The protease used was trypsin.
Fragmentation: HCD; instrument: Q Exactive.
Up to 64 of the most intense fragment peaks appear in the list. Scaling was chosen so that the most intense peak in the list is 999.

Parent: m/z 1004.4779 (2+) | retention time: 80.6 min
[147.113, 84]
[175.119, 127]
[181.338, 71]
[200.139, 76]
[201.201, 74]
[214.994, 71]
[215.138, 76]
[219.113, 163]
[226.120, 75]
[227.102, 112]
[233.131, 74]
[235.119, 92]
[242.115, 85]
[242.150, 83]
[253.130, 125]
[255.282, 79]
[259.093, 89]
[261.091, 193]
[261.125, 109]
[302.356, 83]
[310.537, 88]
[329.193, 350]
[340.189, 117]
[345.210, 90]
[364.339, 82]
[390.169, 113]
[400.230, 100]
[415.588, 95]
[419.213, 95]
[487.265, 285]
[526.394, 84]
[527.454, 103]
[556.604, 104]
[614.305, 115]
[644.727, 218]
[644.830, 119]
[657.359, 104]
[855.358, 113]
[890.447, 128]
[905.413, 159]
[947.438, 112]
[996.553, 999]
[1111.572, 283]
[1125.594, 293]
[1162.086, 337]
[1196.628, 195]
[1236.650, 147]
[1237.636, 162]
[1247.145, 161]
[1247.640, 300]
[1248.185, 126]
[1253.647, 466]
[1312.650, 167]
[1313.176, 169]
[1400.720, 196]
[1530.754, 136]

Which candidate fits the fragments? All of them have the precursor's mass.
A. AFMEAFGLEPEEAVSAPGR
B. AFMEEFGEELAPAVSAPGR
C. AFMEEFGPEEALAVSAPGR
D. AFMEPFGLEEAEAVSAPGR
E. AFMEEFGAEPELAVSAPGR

AFMEEFGAEPELAVSAPGR, choice E.

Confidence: confident
Identified fragments: y1 175.12; b2 219.11; int(APG) 226.12; y3 329.19; int(PEL) 340.19; y4 400.23; y5 487.27; y7 657.36; y10 996.55; y11 1125.59; y12 1196.63; y13 1253.65; y14 1400.72